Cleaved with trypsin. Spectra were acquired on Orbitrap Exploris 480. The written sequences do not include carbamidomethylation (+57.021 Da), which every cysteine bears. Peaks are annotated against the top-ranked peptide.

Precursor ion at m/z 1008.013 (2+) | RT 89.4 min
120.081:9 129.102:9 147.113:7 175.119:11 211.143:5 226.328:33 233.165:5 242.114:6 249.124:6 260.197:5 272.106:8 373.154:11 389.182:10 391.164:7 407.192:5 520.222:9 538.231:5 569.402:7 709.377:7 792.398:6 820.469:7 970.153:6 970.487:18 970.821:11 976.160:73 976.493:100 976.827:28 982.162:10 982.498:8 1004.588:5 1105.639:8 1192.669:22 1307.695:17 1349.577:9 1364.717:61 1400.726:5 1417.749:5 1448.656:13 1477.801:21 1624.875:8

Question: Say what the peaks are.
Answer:
| m/z | ion |
|---|---|
| 175.119 | y_1 |
| 820.469 | y_6 |
| 1004.588 | y_8 |
| 1105.639 | y_9 |
| 1192.669 | y_10 |
| 1307.695 | y_11 |
| 1364.717 | y_12 |
| 1477.801 | y_13 |
| 1624.875 | y_14 |
| 391.164 | b_4 |
| 538.231 | b_5 |
| 272.106 | b_3-18 |
| 373.154 | b_4-18 |
| 520.222 | b_5-18 |
| 407.192 | SATF internal |
| 120.081 | imm F |

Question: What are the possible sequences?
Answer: MSATFIGN(deam)STAIQELFKR
Estimated probability: 99%